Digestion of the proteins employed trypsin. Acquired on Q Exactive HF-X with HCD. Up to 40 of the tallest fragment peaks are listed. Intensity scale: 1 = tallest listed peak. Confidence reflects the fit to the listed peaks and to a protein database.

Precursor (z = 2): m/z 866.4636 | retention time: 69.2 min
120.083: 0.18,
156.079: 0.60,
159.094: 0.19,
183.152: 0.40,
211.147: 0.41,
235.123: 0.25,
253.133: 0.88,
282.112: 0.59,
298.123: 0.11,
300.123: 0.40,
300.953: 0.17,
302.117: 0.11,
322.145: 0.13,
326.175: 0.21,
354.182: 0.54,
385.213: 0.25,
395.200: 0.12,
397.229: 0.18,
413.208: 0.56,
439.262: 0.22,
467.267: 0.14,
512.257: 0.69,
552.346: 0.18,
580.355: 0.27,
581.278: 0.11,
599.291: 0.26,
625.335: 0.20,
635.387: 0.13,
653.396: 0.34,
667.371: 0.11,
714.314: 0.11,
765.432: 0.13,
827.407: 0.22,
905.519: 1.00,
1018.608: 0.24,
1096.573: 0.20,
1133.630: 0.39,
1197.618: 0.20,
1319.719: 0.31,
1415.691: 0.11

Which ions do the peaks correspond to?
y1 +H (156.079), y2 +P (253.133), y3 +T (354.182), y4 +I (467.267), y5 +L (580.355), y8 +PEV (905.519), y9 +L (1018.608), y10 +D (1133.630), y11 +W (1319.719), y13++ +PL (765.432), b3 +DSP (300.123), b4 +L (413.208), b5 +W (599.291), b6 +D (714.314), b7 +L (827.407), y2-H2O (235.123), b3-H2O (282.112), b4-H2O (395.200), b5-H2O (581.278), a4 (385.213), int PL-CO (183.152), int PL (211.147), int WD (302.117), int DLP (326.175), int PLW (397.229), int LPEV (439.262), int PLWD (512.257), int PEVLI (552.346), int PEVLIT (653.396), Imm-W (159.094)

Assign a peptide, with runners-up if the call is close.
DSPLWDLPEVLITPH - secure

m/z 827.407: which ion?
m/z 827.407 is labelled b7, which refers to the first 7 residues (DSPLWDL), charge 1+.

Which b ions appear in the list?
b3, b4, b5, b6 and b7.

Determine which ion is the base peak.
m/z 905.519 is y8: the last 8 residues (PEVLITPH), charge 1+.

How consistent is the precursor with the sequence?
Error in ppm: +14.3 (calculated m/z 866.4512).